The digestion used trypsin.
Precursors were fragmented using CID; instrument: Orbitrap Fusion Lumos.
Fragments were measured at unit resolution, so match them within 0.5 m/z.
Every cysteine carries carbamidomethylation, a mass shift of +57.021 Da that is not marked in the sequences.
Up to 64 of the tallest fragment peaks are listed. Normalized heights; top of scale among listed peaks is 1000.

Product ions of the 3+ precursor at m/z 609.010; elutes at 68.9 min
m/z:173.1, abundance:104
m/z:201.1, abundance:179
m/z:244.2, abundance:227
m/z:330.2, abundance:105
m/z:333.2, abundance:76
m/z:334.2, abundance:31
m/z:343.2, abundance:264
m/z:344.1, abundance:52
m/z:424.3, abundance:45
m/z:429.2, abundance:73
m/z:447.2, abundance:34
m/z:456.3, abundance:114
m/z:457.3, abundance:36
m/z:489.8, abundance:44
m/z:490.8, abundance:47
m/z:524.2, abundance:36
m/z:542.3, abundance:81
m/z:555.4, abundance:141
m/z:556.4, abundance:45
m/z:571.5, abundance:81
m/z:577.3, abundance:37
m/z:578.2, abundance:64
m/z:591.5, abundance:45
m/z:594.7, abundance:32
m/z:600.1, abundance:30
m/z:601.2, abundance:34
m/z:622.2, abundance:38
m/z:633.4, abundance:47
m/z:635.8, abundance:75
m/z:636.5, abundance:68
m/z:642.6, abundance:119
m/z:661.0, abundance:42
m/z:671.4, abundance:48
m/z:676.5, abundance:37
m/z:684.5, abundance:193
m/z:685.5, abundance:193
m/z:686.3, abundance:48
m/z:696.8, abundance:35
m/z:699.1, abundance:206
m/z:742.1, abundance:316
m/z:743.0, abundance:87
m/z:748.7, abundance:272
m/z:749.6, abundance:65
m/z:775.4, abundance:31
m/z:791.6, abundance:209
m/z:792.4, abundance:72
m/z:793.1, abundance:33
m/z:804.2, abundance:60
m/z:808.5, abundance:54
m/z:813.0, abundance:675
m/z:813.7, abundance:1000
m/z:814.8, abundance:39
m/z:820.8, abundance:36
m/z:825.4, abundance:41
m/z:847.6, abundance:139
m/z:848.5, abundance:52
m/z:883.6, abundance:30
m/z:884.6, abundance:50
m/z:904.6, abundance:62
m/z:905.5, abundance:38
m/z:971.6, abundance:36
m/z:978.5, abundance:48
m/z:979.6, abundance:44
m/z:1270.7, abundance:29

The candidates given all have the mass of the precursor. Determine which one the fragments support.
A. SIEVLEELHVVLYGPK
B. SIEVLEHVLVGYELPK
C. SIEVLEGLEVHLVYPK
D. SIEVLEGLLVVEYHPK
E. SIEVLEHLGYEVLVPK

Choice E, SIEVLEHLGYEVLVPK.

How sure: confident
Annotation: [(813.0, "y14 2+"), (742.1, "b13 2+"), (748.7, "y13 2+"), (343.2, "y3"), (244.2, "y2"), (791.6, "b14 2+"), (699.1, "y12 2+"), (684.5, "y6"), (201.1, "b2"), (555.4, "y5"), (847.6, "y7"), (642.6, "y11 2+"), (456.3, "y4"), (330.2, "b3"), (173.1, "a2"), (542.3, "b5"), (571.5, "b10 2+"), (635.8, "b11 2+"), (429.2, "b4"), (904.6, "y8"), (808.5, "b7"), (848.5, "y7 isotope"), (671.4, "b6"), (978.5, "b9"), (556.4, "y5 isotope"), (424.3, "y7 2+"), (489.8, "b9 2+"), (905.5, "y8 isotope"), (457.3, "y4 isotope"), (524.2, "b5-H2O"), (1270.7, "b11")]